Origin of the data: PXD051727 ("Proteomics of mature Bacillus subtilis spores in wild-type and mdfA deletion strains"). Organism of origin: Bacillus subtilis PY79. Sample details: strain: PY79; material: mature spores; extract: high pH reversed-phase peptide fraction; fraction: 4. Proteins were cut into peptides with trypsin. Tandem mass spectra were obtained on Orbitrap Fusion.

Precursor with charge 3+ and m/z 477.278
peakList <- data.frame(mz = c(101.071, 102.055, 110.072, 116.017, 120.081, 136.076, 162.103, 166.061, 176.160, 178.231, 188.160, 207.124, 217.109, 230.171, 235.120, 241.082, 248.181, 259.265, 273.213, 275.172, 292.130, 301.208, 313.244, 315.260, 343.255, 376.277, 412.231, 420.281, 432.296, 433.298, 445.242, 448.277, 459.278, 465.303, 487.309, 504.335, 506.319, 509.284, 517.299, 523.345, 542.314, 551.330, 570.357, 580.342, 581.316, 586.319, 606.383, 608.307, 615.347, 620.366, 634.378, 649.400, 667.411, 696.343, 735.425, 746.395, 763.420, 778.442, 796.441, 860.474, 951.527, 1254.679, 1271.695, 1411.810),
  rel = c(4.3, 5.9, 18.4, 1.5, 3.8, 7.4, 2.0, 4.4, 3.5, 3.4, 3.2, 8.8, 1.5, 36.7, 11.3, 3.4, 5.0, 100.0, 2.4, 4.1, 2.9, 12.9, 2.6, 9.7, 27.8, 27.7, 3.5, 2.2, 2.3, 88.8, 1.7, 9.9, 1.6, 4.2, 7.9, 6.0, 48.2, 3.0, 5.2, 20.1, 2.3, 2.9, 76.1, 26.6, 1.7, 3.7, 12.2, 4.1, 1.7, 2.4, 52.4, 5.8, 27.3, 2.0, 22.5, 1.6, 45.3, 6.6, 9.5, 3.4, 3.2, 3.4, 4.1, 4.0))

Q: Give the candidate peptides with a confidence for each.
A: (tmt)-LYQEPHGK(tmt) (very strong)

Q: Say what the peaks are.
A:
mz,ion
433.298,y2
570.357,y3
634.378,b3
506.319,b2
763.420,b4
230.171,tag ion
343.255,b1
376.277,y1
667.411,y4
735.425,a4
110.072,immonium H
606.383,a3
235.120,internal PH
315.260,a1
207.124,internal PH-CO
136.076,immonium Y
778.442,y5-H2O
102.055,immonium E
649.400,y4-H2O
101.071,immonium Q
860.474,b5
292.130,internal YQ
746.395,b4-NH3

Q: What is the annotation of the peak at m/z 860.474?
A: m/z 860.474: b5, the first 5 residues (LYQEP), charge 1+.